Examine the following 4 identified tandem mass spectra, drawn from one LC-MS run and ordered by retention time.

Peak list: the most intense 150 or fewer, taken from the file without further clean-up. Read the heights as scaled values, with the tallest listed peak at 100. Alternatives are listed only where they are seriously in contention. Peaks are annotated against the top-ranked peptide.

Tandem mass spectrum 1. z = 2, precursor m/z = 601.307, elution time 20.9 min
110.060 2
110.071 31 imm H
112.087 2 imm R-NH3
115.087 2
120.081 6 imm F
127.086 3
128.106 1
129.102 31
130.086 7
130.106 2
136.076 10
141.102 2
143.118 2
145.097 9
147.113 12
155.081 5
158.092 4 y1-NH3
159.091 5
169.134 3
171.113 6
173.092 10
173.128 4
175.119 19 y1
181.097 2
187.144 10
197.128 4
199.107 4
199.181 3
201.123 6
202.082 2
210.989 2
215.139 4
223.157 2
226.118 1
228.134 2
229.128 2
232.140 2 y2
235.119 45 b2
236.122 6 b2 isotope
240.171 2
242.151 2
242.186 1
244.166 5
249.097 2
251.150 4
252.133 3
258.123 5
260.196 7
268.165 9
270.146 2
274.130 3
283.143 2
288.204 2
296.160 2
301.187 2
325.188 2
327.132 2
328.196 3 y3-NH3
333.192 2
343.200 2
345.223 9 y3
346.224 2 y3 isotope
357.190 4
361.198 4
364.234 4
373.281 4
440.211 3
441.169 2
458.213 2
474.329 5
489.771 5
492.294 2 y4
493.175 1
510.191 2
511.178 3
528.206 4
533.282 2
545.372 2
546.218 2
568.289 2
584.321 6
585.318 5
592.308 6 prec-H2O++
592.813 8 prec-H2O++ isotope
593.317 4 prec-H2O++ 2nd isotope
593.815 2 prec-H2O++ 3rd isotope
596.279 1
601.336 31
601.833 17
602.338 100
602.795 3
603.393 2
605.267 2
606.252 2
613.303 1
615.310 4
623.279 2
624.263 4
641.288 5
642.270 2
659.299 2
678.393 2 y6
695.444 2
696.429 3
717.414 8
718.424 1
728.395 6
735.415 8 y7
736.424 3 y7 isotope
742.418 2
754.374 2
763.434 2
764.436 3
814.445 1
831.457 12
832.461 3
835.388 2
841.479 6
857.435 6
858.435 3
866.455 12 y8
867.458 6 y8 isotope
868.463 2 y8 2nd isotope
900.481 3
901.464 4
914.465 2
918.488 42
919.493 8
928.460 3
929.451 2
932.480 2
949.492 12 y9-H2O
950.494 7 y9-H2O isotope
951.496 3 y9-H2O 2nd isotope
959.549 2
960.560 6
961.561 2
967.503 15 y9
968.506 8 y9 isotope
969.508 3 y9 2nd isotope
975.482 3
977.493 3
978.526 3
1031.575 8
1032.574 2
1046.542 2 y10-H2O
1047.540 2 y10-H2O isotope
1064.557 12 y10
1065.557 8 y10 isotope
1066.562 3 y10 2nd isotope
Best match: HPTMGSVFIGR (very strong)
PTMs: none; Organism: Homo sapiens; Measured neutral mass: 1200.599 Da; Order taken from the database: S6-V7

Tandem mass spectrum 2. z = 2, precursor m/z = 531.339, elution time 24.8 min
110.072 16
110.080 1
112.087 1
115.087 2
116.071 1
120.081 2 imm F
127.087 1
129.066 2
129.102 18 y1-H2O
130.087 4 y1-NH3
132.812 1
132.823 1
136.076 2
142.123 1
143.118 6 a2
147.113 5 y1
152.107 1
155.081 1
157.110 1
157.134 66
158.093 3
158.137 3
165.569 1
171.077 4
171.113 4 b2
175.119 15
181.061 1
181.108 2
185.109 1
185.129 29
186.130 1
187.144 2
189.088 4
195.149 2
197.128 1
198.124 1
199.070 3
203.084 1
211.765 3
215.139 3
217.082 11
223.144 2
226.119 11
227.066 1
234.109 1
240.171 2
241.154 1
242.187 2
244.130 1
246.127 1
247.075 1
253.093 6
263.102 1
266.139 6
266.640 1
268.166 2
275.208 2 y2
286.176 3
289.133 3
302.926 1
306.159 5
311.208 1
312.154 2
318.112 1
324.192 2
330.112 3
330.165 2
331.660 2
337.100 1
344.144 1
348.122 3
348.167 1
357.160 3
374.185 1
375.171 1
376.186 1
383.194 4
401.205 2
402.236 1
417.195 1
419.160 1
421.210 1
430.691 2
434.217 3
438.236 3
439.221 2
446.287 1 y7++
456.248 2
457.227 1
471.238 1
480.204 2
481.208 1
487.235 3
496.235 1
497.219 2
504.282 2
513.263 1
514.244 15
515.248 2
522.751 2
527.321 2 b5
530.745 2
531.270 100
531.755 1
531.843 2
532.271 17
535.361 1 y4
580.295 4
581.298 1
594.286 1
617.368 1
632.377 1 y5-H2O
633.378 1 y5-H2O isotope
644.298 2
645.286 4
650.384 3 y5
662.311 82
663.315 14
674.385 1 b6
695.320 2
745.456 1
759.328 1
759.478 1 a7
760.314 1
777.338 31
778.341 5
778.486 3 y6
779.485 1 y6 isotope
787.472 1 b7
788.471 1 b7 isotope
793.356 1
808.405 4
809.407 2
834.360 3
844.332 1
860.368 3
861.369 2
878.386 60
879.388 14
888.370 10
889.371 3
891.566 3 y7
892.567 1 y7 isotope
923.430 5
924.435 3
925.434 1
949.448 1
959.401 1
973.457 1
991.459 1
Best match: GLLKDFLKK (strong)
PTMs: none; Measured neutral mass: 1060.663 Da; Order taken from the database: G1-L2

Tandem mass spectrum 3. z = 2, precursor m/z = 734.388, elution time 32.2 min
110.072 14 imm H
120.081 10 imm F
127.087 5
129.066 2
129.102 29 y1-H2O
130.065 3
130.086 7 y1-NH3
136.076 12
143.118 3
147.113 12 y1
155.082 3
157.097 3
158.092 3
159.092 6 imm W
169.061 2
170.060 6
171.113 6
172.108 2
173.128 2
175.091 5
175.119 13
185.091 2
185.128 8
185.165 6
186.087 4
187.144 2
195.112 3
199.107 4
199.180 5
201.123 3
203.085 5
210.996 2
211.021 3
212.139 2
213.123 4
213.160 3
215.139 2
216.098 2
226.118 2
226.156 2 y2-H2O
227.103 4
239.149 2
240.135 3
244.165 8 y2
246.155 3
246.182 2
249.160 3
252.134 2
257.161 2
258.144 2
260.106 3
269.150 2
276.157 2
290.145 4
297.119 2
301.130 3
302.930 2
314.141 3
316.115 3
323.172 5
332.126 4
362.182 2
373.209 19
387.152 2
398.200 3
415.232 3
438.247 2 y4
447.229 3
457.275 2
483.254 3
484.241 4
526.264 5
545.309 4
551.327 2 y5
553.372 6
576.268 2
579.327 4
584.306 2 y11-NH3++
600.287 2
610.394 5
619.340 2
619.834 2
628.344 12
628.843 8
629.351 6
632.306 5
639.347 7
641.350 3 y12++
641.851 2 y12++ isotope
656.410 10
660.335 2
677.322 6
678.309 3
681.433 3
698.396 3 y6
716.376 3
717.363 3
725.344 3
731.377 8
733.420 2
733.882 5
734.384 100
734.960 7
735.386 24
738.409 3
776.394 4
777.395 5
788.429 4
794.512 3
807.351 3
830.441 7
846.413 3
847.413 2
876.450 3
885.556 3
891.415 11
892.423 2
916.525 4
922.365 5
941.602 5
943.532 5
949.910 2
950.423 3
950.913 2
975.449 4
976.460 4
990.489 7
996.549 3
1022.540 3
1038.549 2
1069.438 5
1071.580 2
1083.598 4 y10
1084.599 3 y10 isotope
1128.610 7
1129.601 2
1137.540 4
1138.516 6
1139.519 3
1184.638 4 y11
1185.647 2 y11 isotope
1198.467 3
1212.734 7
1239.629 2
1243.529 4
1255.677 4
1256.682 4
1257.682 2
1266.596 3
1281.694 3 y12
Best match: WPTSGQLFLGHPK (strong)
PTMs: none; Organism: Homo sapiens; Measured neutral mass: 1466.761 Da; Order taken from the database: S4-L7, G10-H11
Likely also present: KQGTIFLAGPPLVK, 2+, precursor 734.95. Ions: 246.182 [y2], 257.161 [b2], 415.232 [b4], 553.372 [y5], 610.394 [y6], 681.433 [y7], 794.512 [y8], 916.525 [b9], 1212.734 [y12]

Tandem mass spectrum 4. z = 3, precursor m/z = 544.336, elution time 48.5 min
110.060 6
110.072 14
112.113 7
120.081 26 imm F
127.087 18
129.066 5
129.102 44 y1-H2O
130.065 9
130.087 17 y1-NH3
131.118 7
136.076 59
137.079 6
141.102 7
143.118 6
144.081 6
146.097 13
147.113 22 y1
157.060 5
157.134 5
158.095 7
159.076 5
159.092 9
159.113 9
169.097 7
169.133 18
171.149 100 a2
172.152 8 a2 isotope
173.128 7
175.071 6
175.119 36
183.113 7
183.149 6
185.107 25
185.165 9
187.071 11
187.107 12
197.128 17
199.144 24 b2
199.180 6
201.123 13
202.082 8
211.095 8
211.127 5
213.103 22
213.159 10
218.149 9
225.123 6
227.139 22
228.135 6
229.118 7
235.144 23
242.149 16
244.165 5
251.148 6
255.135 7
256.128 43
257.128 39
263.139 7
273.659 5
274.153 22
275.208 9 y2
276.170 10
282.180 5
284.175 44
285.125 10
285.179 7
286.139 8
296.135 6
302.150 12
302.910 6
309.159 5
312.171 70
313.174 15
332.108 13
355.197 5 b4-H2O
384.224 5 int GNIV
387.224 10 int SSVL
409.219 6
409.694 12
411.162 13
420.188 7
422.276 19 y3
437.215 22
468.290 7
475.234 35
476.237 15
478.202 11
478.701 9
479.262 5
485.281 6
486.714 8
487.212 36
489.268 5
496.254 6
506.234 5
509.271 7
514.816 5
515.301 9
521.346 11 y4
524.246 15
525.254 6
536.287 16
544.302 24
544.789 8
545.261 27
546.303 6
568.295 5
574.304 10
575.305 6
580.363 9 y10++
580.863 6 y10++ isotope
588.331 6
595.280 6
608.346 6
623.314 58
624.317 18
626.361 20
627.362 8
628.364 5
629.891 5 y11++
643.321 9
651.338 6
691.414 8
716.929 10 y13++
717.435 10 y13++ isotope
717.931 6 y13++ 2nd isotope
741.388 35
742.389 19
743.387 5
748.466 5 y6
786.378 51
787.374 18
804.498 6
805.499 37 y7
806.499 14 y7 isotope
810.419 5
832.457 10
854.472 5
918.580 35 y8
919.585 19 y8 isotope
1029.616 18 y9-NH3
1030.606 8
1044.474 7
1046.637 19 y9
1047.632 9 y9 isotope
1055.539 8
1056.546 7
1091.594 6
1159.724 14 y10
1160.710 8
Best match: VVSSVLQLGNIVFKK (very strong)
PTMs: none; Organism: Homo sapiens; Measured neutral mass: 1629.986 Da; Order taken from the database: N10-I11

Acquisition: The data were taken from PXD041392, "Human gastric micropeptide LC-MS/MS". The sample was taken from Homo sapiens. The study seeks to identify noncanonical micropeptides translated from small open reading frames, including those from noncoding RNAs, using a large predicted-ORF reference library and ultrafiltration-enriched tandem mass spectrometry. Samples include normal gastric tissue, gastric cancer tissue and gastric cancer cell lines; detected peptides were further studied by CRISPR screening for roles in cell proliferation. Experimental condition: extract: 3-10 kDa ultrafiltration fraction. Digestion protease: trypsin. Peptides were fragmented with HCD and the spectra were recorded on Orbitrap Fusion Lumos.